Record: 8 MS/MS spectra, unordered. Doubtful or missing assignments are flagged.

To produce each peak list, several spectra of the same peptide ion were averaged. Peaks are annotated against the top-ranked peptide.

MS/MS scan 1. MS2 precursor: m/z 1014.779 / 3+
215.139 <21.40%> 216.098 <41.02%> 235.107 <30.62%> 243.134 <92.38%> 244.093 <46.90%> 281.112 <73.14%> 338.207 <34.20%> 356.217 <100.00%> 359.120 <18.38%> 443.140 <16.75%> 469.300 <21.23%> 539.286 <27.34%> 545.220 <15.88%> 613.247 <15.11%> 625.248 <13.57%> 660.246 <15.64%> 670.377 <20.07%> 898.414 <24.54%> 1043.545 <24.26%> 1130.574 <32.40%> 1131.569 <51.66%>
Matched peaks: 281.112 = y2 +DF, 625.248 = y5 +TNE, 243.134 = b2 +EL, 356.217 = b3 +L, 469.300 = b4 +L, 670.377 = b6 +SN, 338.207 = b3-18, 215.139 = a2, 216.098 = int(TN), 235.107 = int(FS), 244.093 = int(NE), 359.120 = int(NED), 613.247 = int(PN[Deamidated]STPD)
Call: ELLLSNPN[Deamidated]STPDFSVDDSEGVAETNEDF, 45% / ELLLSNPNSTPDFSVDDSEGVAETN[Deamidated]EDF, 10%

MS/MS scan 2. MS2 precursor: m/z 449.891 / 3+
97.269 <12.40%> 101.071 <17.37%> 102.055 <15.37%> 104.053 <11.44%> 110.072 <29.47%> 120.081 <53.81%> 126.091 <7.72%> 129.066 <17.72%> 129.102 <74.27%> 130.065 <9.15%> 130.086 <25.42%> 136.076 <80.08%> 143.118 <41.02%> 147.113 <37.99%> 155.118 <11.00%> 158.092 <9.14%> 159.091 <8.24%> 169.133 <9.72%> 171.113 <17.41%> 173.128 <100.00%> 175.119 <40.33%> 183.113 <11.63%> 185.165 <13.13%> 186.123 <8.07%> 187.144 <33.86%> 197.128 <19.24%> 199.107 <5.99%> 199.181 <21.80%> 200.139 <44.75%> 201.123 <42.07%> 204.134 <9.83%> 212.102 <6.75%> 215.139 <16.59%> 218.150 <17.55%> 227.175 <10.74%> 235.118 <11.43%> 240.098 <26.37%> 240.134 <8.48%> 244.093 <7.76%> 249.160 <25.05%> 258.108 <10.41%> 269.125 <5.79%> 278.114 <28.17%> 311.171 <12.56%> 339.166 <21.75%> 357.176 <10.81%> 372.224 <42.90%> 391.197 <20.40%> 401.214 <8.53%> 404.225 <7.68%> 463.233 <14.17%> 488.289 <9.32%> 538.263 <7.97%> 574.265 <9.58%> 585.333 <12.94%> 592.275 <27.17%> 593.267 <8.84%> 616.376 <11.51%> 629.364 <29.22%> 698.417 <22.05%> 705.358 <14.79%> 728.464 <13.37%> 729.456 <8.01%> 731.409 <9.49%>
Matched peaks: 147.113 = y1 +K, 218.150 = y2 +A, 463.233 = y4 +NM, 592.275 = y5 +E, 705.358 = y6 +L, 258.108 = b2 +EQ, 357.176 = b3 +V, 129.102 = y1-18, 130.086 = y1-17, 200.139 = y2-18, 201.123 = y2-17, 574.265 = y5-18, 240.098 = b2-18, 339.166 = b3-18, 538.263 = b5-18, 102.055 = a1, 101.071 = Imm-Q, 104.053 = Imm-M
Call: EQVQASLENMAK, 99%
Matched intensity: 32%

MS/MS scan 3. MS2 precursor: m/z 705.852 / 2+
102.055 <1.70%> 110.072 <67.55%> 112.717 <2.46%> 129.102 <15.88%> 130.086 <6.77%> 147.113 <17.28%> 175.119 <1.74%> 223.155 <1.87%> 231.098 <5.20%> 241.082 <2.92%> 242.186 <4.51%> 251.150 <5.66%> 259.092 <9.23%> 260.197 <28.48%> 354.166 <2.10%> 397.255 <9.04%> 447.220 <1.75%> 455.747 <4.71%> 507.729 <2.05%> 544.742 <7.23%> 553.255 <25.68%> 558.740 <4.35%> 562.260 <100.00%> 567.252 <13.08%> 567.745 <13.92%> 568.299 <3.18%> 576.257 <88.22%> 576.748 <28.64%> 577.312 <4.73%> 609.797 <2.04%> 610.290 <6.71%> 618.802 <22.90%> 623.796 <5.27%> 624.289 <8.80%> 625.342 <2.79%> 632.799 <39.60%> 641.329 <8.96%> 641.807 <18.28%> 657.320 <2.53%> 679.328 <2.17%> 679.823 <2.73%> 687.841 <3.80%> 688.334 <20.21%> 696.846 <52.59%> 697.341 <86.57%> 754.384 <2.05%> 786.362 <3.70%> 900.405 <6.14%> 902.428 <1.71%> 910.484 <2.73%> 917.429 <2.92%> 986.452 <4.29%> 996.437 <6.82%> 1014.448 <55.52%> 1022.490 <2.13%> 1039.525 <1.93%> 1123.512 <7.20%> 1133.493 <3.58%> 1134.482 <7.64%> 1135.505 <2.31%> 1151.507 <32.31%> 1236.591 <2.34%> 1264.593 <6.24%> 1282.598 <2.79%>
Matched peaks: 147.113 = y1 +K, 260.197 = y2 +L, 397.255 = y3 +H, 625.342 = y5 +NN, 754.384 = y6 +E, 910.484 = y7 +R, 455.747 = y7(2+), 1039.525 = y8 +E, 641.329 = y10(2+) +EL, 259.092 = b2 +EE, 657.320 = b5 +LER, 786.362 = b6 +E, 900.405 = b7 +N, 1014.448 = b8 +N, 507.729 = b8(2+), 1151.507 = b9 +H, 576.257 = b9(2+), 1264.593 = b10 +L, 632.799 = b10(2+), 129.102 = y1-18, 130.086 = y1-17, 242.186 = y2-18, 568.299 = y9-17(2+), 241.082 = b2-18, 354.166 = b3-18, 996.437 = b8-18, 1133.493 = b9-18, 1134.482 = b9-17, 567.252 = b9-18(2+), 567.745 = b9-17(2+), 623.796 = b10-18(2+), 624.289 = b10-17(2+), 102.055 = a1, 231.098 = a2, 986.452 = a8, 1123.512 = a9, 1236.591 = a10, 696.846 = p-18(2+), 697.341 = p-17(2+), 223.155 = int(HL-28), 251.150 = int(HL), 110.072 = Imm-H
Call: EELERENNHLK, 99%
Matched intensity: 71%

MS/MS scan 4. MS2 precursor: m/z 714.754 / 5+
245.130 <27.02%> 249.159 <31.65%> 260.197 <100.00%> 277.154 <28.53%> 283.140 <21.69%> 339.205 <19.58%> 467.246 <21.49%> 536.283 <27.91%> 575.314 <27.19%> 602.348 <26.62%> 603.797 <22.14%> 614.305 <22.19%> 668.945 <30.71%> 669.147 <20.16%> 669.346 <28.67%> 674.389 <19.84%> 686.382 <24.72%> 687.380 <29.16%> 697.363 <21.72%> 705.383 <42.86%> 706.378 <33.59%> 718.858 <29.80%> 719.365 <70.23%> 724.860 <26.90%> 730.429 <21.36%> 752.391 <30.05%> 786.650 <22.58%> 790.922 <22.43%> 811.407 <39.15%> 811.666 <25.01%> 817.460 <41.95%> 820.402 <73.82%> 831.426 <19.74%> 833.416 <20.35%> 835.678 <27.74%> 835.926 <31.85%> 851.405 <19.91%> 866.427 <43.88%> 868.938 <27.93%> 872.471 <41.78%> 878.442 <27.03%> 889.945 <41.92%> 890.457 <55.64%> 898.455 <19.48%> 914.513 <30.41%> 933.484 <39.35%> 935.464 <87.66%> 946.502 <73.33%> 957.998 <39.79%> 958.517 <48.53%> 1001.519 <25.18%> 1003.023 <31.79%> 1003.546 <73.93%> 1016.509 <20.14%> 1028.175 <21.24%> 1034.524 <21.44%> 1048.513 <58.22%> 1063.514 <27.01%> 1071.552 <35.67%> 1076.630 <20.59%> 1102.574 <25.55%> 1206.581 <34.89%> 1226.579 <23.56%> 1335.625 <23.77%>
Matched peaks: 260.197 = y2 +LK, 705.383 = y6, 820.402 = y7 +D, 933.484 = y8 +I, 467.246 = y8(2+), 1048.513 = y9 +D, 1206.581 = y11 +SA, 603.797 = y11(2+), 1335.625 = y12 +E, 724.860 = y13(2+) +L, 811.407 = y22(3+), 706.378 = y6 isotope
Call: DN[Deamidated]PTALFHQLC[Carbamidomethyl]GDRPATLLLESADIDSKDDLK, 90%
Matched intensity: 24%

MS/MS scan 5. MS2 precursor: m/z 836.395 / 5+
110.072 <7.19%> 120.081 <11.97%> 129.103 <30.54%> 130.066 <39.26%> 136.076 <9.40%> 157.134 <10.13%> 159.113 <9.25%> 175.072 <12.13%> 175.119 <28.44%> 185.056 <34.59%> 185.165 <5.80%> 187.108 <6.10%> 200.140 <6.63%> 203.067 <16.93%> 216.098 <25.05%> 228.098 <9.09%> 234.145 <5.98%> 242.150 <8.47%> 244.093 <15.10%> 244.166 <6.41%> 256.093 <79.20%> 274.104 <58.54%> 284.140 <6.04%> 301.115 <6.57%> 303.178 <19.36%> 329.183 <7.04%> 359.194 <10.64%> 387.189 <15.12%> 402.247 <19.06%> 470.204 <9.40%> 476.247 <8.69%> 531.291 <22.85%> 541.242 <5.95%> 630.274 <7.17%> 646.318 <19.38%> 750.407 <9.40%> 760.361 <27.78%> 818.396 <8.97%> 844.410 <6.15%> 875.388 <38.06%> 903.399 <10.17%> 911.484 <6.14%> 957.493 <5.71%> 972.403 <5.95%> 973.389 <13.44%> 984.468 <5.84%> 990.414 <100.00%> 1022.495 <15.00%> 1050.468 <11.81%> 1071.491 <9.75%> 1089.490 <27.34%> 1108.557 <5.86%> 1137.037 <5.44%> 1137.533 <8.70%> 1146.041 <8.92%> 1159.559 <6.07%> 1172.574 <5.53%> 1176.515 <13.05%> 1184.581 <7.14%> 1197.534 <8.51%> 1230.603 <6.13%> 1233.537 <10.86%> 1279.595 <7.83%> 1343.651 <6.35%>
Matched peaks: 175.119 = y1 +R, 303.178 = y2 +Q, 402.247 = y3 +V, 531.291 = y4 +E, 646.318 = y5 +D, 760.361 = y6 +N, 875.388 = y7 +D, 990.414 = y8 +D, 1089.490 = y9 +V, 1176.515 = y10 +S, 1233.537 = y11 +G, 1146.041 = y21(2+), 203.067 = b2 +DS, 274.104 = b3 +A, 387.189 = b4 +I, 630.274 = b6 +NE, 972.403 = y8-18, 973.389 = y8-17, 1137.037 = y21-18(2+), 1137.533 = y21-17(2+), 1279.595 = y24-18(2+), 185.056 = b2-18, 256.093 = b3-18, 175.072 = a2, 359.194 = a4, 159.113 = int(SV-28), 187.108 = int(SV), 200.140 = int(AK), 216.098 = int(NT), 244.093 = int(NE), 284.140 = int(PW), 301.115 = int(NEG), 470.204 = int(PWAD), 541.242 = int(PWADA), 120.081 = Imm-F
Call: DSAINEGFNTAKPWADAVISNRPFAGNTGSVDDNDEVQR, 90%
Matched intensity: 72%

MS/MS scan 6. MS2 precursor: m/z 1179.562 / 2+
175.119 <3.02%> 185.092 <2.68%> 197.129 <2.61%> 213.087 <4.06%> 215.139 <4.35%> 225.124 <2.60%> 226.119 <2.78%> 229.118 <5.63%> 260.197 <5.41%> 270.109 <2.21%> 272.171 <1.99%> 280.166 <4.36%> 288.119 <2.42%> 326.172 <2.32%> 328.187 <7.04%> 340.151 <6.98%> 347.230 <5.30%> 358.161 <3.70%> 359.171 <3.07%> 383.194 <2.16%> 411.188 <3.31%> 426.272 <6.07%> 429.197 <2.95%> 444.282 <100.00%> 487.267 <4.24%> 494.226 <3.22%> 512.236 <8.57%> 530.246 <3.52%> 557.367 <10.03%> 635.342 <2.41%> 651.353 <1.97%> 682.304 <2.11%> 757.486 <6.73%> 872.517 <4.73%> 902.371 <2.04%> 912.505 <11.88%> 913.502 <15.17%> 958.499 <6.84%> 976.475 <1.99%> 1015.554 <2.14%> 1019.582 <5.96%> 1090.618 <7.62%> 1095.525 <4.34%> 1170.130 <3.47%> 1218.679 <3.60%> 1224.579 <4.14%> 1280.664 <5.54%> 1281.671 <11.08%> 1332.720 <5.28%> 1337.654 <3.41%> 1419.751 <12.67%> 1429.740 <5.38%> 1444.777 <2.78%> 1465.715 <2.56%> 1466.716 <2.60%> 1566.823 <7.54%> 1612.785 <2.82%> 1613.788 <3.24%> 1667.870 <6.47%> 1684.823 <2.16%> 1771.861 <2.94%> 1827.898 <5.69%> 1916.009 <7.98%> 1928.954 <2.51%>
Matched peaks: 260.197 = y2 +LK, 347.230 = y3 +S, 444.282 = y4 +P, 557.367 = y5 +I, 757.486 = y7 +SL, 872.517 = y8 +D, 1019.582 = y9 +F, 1090.618 = y10 +A, 1218.679 = y11 +Q, 358.161 = b3 +EID, 429.197 = b4 +A, 530.246 = b5 +T, 426.272 = y4-18, 225.124 = b2-18, 340.151 = b3-18, 411.188 = b4-18, 512.236 = b5-18, 215.139 = a2, 185.092 = int(PS), 229.118 = int(ID), 270.109 = int(DAT-18), 288.119 = int(DAT)
Call: EIDATC[Carbamidomethyl]TFSN[Deamidated]QAFDSLIPSLK, 99%
Matched intensity: 52%

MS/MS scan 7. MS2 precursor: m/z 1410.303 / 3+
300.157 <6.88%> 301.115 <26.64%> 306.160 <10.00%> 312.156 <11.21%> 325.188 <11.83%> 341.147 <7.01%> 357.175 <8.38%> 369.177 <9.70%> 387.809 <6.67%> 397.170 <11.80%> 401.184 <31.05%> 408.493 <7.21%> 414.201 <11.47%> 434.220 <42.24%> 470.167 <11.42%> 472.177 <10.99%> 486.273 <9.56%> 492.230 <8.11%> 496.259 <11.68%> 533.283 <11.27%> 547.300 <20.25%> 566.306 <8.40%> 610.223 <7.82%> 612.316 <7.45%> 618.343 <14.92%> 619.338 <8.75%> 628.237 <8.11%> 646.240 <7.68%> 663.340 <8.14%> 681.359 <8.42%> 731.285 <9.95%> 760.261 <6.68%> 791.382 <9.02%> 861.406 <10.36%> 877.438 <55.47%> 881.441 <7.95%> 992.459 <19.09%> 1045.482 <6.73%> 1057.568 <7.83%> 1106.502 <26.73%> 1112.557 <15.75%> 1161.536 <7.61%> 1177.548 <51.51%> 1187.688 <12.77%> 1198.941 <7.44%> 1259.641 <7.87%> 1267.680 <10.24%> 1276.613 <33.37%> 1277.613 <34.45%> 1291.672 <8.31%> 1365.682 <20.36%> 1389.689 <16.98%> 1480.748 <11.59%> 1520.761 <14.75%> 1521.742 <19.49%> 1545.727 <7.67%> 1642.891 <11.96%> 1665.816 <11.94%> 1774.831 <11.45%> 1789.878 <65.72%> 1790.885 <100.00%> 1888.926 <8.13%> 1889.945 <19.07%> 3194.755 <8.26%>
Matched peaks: 306.160 = y2 +MR, 434.220 = y4 +GA, 547.300 = y5 +L, 618.343 = y6 +A, 877.438 = y8 +QM, 992.459 = y9 +D, 1106.502 = y10 +N, 1177.548 = y11 +A, 1276.613 = y12 +V, 1389.689 = y13 +L, 1520.761 = y14 +M, 1789.878 = y17 +PTA, 1888.926 = y18 +V, 470.167 = b4, 628.237 = b6 +SA, 610.223 = b6-18, 300.157 = int(EGI), 301.115 = int(AND), 401.184 = int(PTAM), 619.338 = y6 isotope, 1277.613 = y12 isotope, 1521.742 = y14 isotope, 1790.885 = y17 isotope
Call: E[Glu->pyro-Glu]GDWSAMSGFQQTM[Oxidation]QMLN[Deamidated]EGIVPTAMLVANDQMALGAMR, 30% / E[Glu->pyro-Glu]GDWSAM[Oxidation]SGFQQTMQMLN[Deamidated]EGIVPTAMLVANDQMALGAMR, 30% / E[Glu->pyro-Glu]GDWSAMSGFQQTMQM[Oxidation]LN[Deamidated]EGIVPTAMLVANDQMALGAMR, 25%

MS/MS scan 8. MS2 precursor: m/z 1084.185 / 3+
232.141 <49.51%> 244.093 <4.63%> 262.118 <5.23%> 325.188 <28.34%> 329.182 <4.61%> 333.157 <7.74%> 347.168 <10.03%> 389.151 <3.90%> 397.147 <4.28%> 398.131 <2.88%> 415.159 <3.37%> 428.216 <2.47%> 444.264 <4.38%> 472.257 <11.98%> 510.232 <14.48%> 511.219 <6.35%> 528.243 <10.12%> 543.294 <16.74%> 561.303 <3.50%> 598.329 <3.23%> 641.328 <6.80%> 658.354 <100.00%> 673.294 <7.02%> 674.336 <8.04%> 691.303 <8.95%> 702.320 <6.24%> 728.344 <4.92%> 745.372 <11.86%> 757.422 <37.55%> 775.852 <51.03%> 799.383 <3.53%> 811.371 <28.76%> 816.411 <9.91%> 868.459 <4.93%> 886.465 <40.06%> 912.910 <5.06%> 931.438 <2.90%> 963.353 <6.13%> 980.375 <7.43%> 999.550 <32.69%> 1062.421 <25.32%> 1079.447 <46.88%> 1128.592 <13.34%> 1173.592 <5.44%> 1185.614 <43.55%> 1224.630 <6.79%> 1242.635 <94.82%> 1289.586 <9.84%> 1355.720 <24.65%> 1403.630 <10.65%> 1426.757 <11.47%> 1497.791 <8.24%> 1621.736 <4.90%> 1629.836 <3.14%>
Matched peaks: 232.141 = y2 +GR, 347.168 = y3 +D, 561.303 = y5 +TL, 658.354 = y6 +P, 757.422 = y7 +V, 886.465 = y8 +E, 999.550 = y9 +I, 1128.592 = y10 +E, 1185.614 = y11 +G, 1242.635 = y12 +G, 1355.720 = y13 +L, 1426.757 = y14 +A, 1497.791 = y15 +A, 415.159 = b4, 528.243 = b5 +L, 691.303 = b6 +Y, 980.375 = b8 +C[Carbamidomethyl]E, 1079.447 = b9 +V, 1289.586 = b11 +PI, 543.294 = y5-18, 641.328 = y6-17, 868.459 = y8-18, 1224.630 = y12-18, 397.147 = b4-18, 398.131 = b4-17, 510.232 = b5-18, 511.219 = b5-17, 673.294 = b6-18, 963.353 = b8-17, 1062.421 = b9-17, 244.093 = int(GGE), 389.151 = int(C[Carbamidomethyl]EV)
Call: EGNNLYC[Carbamidomethyl]EVPIN[Deamidated]FAMAALGGEIEVPTLDGR, 99%
Matched intensity: 75%

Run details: organism=Escherichia coli. The spectra were recorded with HCD fragmentation.